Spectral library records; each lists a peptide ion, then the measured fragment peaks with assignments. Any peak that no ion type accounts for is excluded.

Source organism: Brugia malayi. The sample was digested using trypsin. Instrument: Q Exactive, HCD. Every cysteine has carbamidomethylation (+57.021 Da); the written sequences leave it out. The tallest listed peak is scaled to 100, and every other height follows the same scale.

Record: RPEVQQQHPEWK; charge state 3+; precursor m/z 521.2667
101.071 36 Imm-Q
102.055 18 Imm-E
110.071 100 Imm-H
112.087 9 Imm-R-NH3
129.102 57 y1-H2O
130.086 37 y1-NH3
147.113 35 y1
159.091 41 Imm-W
237.134 13 b2-NH3
254.161 20 b2
316.165 7 y2-NH3
333.192 26 y2
365.193 8 b3-H2O
366.176 7 b3-NH3
383.203 32 b3
454.277 11 a4
482.271 21 b4
515.591 11 parent-NH3+++
559.285 19 y4
582.336 7 a5
610.330 22 b5
615.305 11 b10++
678.335 7 y5-H2O
738.387 16 b6
838.452 10 a7
866.445 17 b7
Probability correct: 0.99

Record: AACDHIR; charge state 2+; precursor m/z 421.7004
110.071 100 Imm-H
112.087 7 Imm-R-NH3
115.087 71 a2
133.043 36 Imm-C(cam)
143.081 20 b2
158.092 14 y1-NH3
175.119 72 y1
223.155 19 int(HI-CO)
225.098 7 int(DH-CO)
232.075 4 int(AC)
251.150 14 int(HI)
253.093 26 int(DH)
270.648 4 y4++
271.176 7 y2-NH3
276.064 7 int(CD)
288.203 32 y2
341.658 9 y5-H2O++
342.149 9 y5-NH3++
350.663 32 y5++
366.177 5 int(DHI)
386.181 21 y6++
408.234 7 y3-NH3
413.123 15 int(CDH)
425.261 63 y3
523.260 4 y4-NH3
540.288 35 y4
555.196 3 b5
683.292 6 y5-NH3
700.318 56 y5
771.356 8 y6
Probability correct: 0.99

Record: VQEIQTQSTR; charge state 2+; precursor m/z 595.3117
101.071 16 Imm-Q
102.055 3 Imm-E
112.087 4 Imm-R-NH3
158.092 11 y1-NH3
175.118 24 y1
200.138 6 a2
211.107 34 b2-NH3
212.102 16 int(QT-H2O)
228.133 65 b2
230.112 16 int(QT)
240.097 11 int(QE-H2O)
242.149 6 int(IQ)
258.107 15 int(QE)
259.139 7 y2-NH3
276.165 9 y2
346.170 4 y3-NH3
353.180 8 int(QEI-H2O)
357.175 32 b3
363.197 14 y3
371.191 6 int(QEI)
470.258 5 b4
474.227 4 y4-NH3
491.255 13 y4
536.770 11 y9-H2O++
545.774 5 y9++
592.302 31 y5
702.352 6 y6-H2O
703.334 9 y6-NH3
720.360 50 y6
833.443 42 y7
944.474 8 y8-H2O
945.465 6 y8-NH3
962.486 100 y8
1073.518 8 y9-NH3
Probability correct: 0.99

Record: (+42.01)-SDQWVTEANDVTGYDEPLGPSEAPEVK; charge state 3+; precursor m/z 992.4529
101.071 7 Imm-Q
102.055 9 a1
127.086 8 int(GP-CO)
129.102 15 y1-H2O
130.049 12 b1
130.086 12 y1-NH3
136.075 38 Imm-Y
147.112 22 y1
155.081 7 int(GP)
159.091 27 Imm-W
169.096 7 int(AP)
183.112 7 int(VT-H2O)
183.149 27 int(PL-CO)
185.092 9 int(PS)
186.087 7 int(AN)
193.096 12 int(GY-CO)
199.107 16 int(EP-CO)
201.123 8 int(VT)
203.102 8 int(TE-CO)
211.143 11 int(PL)
221.091 7 int(GY)
227.066 74 b2-H2O
227.102 45 int(EP)
230.076 11 int(ND)
231.097 14 int(TE)
244.092 100 int(DQ)
245.076 25 b2
246.180 35 y2
268.165 12 int(PLG)
298.139 9 int(EAP)
301.113 13 int(AND)
326.170 20 int(PEV)
355.124 27 b3-H2O
357.211 7 y3-H2O
373.134 78 b3
385.169 8 int(PSEA)
428.722 7 y8++
437.165 11 int(TGYD)
472.275 76 y4
531.219 16 a4
543.312 24 y5
559.213 91 b4
562.301 37 y11++
658.281 32 b5
741.318 10 b6-H2O
759.325 9 b6
856.437 39 y8
870.360 15 b7-H2O
913.459 47 y9
1123.597 47 y11
1159.537 8 y22++
1367.673 8 y13
Probability correct: 0.99